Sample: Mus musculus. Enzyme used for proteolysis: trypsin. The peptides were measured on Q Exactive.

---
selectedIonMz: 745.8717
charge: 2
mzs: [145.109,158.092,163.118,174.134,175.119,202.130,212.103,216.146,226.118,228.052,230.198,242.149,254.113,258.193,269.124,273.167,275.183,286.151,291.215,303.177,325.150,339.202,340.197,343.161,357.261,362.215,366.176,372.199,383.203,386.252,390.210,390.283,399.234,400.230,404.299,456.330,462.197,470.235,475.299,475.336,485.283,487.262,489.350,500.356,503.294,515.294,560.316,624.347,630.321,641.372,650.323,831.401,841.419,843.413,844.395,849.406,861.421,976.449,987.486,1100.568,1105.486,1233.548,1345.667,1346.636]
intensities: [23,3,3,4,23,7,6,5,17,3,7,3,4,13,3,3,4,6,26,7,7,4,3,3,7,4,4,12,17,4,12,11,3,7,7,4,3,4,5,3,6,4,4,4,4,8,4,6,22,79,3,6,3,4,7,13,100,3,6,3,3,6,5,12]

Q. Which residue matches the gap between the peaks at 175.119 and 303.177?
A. The separation is 128.058, consistent with glutamine (Q) at residue mass 128.059.

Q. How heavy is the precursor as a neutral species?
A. M = (m/z − 1.00728) × 2 = 1489.729 Da.

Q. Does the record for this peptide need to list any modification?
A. Yes, the peptide is modified: an iTRAQ 4-plex tag on the N-terminus.

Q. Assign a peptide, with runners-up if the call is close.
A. (itraq4)-LQEDPNYSPQR - near certain, 99%

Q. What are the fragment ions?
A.
| m/z | ion |
|---|---|
| 145.109 | tag ion |
| 158.092 | y1-NH3 |
| 175.119 | y1 |
| 212.103 | int(PN) |
| 226.118 | int(PQ) |
| 230.198 | a1 |
| 258.193 | b1 |
| 286.151 | y2-NH3 |
| 303.177 | y2 |
| 383.203 | y3-NH3 |
| 386.252 | b2 |
| 400.230 | y3 |
| 462.197 | int(PNYS) |
| 470.235 | y4-NH3 |
| 487.262 | y4 |
| 515.294 | b3 |
| 630.321 | b4 |
| 650.323 | y5 |
| 841.419 | b6 |
| 843.413 | y7-H2O |
| 844.395 | y7-NH3 |
| 861.421 | y7 |
| 976.449 | y8 |
| 1105.486 | y9 |
| 1233.548 | y10 |

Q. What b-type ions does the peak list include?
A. b1, b2, b3, b4 and b6.

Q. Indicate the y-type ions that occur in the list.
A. y1, y2, y3, y4, y5, y7, y8, y9 and y10.